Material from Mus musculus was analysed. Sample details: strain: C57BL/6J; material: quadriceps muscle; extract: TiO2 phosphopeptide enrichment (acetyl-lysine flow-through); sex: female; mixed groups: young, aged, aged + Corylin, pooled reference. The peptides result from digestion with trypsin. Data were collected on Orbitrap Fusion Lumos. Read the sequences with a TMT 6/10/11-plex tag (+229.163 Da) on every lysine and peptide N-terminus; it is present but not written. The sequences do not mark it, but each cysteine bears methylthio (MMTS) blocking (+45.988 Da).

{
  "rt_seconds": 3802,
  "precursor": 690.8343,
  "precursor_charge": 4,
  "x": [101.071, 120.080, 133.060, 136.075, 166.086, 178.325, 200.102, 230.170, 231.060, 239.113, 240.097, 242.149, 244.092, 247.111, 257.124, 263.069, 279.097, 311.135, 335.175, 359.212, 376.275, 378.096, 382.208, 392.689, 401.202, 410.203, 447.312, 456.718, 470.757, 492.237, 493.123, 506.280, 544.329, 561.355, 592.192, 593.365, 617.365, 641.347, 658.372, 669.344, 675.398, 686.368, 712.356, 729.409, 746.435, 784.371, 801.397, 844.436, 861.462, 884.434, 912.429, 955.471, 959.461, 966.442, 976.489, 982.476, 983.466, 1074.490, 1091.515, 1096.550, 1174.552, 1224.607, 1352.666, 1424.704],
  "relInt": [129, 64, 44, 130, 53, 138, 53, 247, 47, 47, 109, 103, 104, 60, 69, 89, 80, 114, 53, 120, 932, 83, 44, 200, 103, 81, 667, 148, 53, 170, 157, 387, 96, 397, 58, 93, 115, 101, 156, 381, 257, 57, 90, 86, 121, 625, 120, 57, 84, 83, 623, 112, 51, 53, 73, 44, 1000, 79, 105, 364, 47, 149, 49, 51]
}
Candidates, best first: {"Q[+0.9840]FYDQALQQAVM[+15.9949]DDDANNAK": "99%"}
Formula: C112[13C]8H184N28[15N]2O42S; Monoisotopic mass: 2759.3114 Da; Error: -1.2 ppm; Intensity explained: 81%; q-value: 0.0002; Species: Mus musculus; Order taken from the database: A10-M12
Annotation: imm(Q) 101.071 | imm(F) 120.080 | imm(Y) 136.075 | internal QA 200.102 | whole tag 230.170 | internal DD 231.060 | internal LQ 242.149 | internal DQ 244.092 | internal VM[+15.9949] 247.111 | internal QQ 257.124 | internal M[+15.9949]D 263.069 | internal YD 279.097 | b1 359.212 | y1 376.275 | internal M[+15.9949]DD 378.096 | y2 447.312 | internal M[+15.9949]DDD 493.123 | b2 506.280 | y3-NH3 544.329 | y3 561.355 | a3 641.347 | y4-NH3 658.372 | b3 669.344 | y4 675.398 | y5-NH3 729.409 | y5 746.435 | b4 784.371 | y6-NH3 844.436 | y6 861.462 | a5 884.434 | b5 912.429 | a6 955.471 | y7-NH3 959.461 | b6-NH3 966.442 | y7 976.489 | b6 983.466 | y8-NH3 1074.490 | y8 1091.515 | b7 1096.550 | y9-CH4SO 1174.552 | b8 1224.607 | b9 1352.666